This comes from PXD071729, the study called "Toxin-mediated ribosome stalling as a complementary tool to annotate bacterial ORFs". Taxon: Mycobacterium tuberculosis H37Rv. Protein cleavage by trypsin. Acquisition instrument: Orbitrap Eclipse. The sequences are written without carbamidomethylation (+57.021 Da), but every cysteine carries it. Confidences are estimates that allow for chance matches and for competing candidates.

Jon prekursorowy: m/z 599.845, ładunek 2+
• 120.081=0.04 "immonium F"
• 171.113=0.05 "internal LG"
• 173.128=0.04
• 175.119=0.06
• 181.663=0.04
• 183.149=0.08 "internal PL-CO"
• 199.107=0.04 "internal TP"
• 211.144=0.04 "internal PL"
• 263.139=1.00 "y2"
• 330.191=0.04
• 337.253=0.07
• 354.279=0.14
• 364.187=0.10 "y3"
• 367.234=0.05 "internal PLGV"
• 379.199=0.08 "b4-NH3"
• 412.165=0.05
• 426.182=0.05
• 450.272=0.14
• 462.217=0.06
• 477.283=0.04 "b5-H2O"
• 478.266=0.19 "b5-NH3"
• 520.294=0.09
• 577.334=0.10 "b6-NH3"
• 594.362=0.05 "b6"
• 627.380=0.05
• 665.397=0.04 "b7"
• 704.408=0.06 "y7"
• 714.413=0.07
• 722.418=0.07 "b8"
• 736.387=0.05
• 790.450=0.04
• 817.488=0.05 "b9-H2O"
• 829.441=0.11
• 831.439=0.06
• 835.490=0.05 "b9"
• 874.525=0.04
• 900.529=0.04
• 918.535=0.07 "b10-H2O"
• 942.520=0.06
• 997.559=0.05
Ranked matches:
  QPLGVVAGITPF (high)
Monoisotopic mass: 1197.6758 Da | Share of listed intensity explained: 62% | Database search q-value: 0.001 | Species: Mycobacterium tuberculosis | Termini: one end was not made by the enzyme | Residues the ladder does not order: Q1-V5, P11-F12